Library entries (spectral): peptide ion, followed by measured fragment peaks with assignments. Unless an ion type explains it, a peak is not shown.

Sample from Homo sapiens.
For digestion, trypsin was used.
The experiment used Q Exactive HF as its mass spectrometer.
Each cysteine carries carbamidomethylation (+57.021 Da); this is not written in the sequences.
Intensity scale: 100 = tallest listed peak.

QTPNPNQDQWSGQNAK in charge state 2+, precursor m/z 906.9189
147.113 12 y1+
159.092 7 imm W
202.119 15 a2+
212.103 100 b2-H2O+
213.088 8 b2-NH3+
218.147 7 y2+
230.114 13 b2+
315.166 6 y3-NH3+
332.191 16 y3+
340.162 7 int PNQ
423.196 16 b4-H2O+
455.187 15 int PNQD
500.244 5 y5-NH3+
517.275 24 y5+
604.308 36 y6+
678.309 7 y12-NH3++
686.808 50 y12++
790.377 20 y7+
792.360 7 y14++
792.863 8 y14++ M+1
901.406 16 y8-NH3+
918.433 15 y8+
1033.472 24 y9+
1144.494 7 y10-NH3+
1161.513 11 y10+
1275.588 8 y11+
1355.595 14 y12-NH3+
1372.636 48 y12+
1583.745 9 y14+
1584.760 11 y14+ M+1
Probability correct: 0.99

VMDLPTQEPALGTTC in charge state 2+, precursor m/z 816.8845
141.102 3 int PA-CO
157.133 10 int AL-CO
169.098 12 int PA
171.111 5 int LG
179.049 100 y1+
181.097 6 int PT-H2O
185.129 20 int AL
199.108 9 int PT
203.103 4 int TT
203.121 24 a2+
212.102 4 int TQ-H2O
230.113 6 int TQ
231.117 18 b2+
240.097 4 int QE-H2O
247.074 6 int MD
258.110 7 int QE
262.086 15 y2-H2O+
280.097 78 y2+
282.180 8 int PAL
327.166 20 int PTQ
339.201 6 int PALG
346.145 80 b3+
359.157 5 int TQE
360.160 8 int MDL
363.135 5 y3-H2O+
420.156 14 y4-H2O+
431.231 8 a4+
438.157 4 y4+
440.252 7 int LPTQ
459.226 6 b4+
533.242 8 y5-H2O+
551.246 10 y5+
553.257 4 int PTQEP
624.291 9 int PTQEPA
701.336 14 y7-H2O+
719.331 36 y7+
914.412 9 b8+
1082.506 4 b10+
1235.575 5 b12-NH3+
1270.613 4 y12-NH3+
Probability correct: 0.99

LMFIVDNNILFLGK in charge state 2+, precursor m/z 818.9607
147.112 31 y1+
186.125 8 y2-H2O+
187.107 7 y2-NH3+
204.135 37 y2+
217.137 73 a2+
245.130 100 b2+
317.217 25 y3+
342.176 7 int NNI
344.121 11 int DNN
392.200 44 b3+
455.258 7 int NNIL
457.204 12 int DNNI
464.286 34 y4+
475.255 7 int FIVD
577.371 25 y5+
1033.581 23 y9+
1132.628 25 y10+
1245.703 7 y11+
Probability correct: 0.99

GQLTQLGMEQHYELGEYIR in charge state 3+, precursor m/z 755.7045
158.093 5 a2+
161.074 3 int GM-CO
169.061 40 b2-NH3+
175.118 16 y1+
186.087 100 b2+
187.143 4 int LT-CO
189.070 4 int GM
197.129 9 int LT-H2O
212.102 4 int TQ-H2O
214.156 5 int QL-CO
215.138 9 int LT
230.113 19 int TQ
242.150 4 int QL
261.091 2 int ME
271.176 3 a3+
281.160 2 b3-H2O+
282.145 3 b3-NH3+
288.202 3 y2+
299.171 17 b3+
301.131 3 int HY
318.109 3 int GME
325.186 11 int QLT-H2O
343.198 8 int QLT
382.205 5 b4-H2O+
383.192 3 b4-NH3+
395.168 2 int EQH
400.215 7 b4+
431.191 3 int LGME
434.246 2 y3-NH3+
451.269 12 y3+
510.262 2 b5-H2O+
511.253 2 b5-NH3+
580.314 4 y4+
590.300 13 y9++
637.331 27 y5+
645.314 6 y10-H2O++
645.810 8 y10-NH3++
709.837 4 y11-H2O++
718.850 4 y11++
750.408 26 y6+
784.372 4 y12++
803.878 2 y13-H2O++
804.362 4 y13-NH3++
812.878 26 y13++
860.908 3 y14-NH3++
869.425 18 y14++
879.444 31 y7+
924.435 7 y15-H2O++
924.946 16 y15-NH3++
983.967 12 y16++
1040.499 3 y17++
1042.512 51 y8+
1179.558 32 y9+
1289.636 2 y10-H2O+
1290.617 4 y10-NH3+
1307.616 11 y10+
1436.677 7 y11+
1567.695 2 y12+
1624.764 9 y13+
1737.819 3 y14+
Probability correct: 0.99

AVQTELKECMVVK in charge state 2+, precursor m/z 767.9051
143.118 100 a2+
147.112 85 y1+
171.114 49 b2+
212.103 46 int QT-H2O
228.133 17 int VQ
230.113 13 int QT
246.180 47 y2+
299.173 33 b3+
326.171 9 int TEL-H2O
344.183 13 int TEL
345.248 11 y3+
359.157 8 int QTE
382.208 12 b4-H2O+
383.197 10 b4-NH3+
391.144 11 int CMV
400.216 10 b4+
421.119 12 int ECM
511.254 15 b5-H2O+
520.191 12 int ECMV
529.261 12 b5+
549.215 8 int KECM
636.319 26 y5+
642.337 9 b6+
673.837 16 y11-H2O++
674.342 25 y11-NH3++
682.844 9 y11++
747.354 15 y6-H2O+
759.383 8 parent-NH3++
765.365 29 y6+
893.475 30 y7+
899.491 9 b8+
1006.552 35 y8+
1059.522 14 b9+
1135.573 25 y9+
1190.554 12 b10+
1236.656 31 y10+
1364.692 9 y11+
Probability correct: 0.99